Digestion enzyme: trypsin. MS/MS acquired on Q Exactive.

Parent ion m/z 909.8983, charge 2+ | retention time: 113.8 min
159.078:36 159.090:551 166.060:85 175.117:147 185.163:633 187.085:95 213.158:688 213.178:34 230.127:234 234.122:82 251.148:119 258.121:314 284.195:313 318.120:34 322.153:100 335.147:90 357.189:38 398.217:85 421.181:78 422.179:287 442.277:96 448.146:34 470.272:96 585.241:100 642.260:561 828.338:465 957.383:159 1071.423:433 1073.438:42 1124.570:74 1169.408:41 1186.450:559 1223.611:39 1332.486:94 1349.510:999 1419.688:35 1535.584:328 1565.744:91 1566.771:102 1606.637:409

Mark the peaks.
{"Imm-W": 159.09, "y1": 175.12, "a2": 185.16, "b2": 213.16, "int AW-CO": 230.13, "int AW": 258.12, "b3": 284.20, "y2-NH3": 318.12, "y2": 335.15, "int VAW": 357.19, "int AWY": 421.18, "y3": 422.18, "a4": 442.28, "b4": 470.27, "y4": 585.24, "y5": 642.26, "y6": 828.34, "y7": 957.38, "y8": 1071.42, "y9": 1186.45, "y10-NH3": 1332.49, "y10": 1349.51, "y11": 1535.58, "y12": 1606.64}

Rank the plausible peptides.
LVAWYDNEWGYSC(cam)R
Conf.: 99%

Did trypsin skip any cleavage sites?
Count: 0.

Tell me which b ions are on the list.
b2, b3 and b4.

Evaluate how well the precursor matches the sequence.
m/z calculated: 909.8989. Resulting error: -0.6 ppm.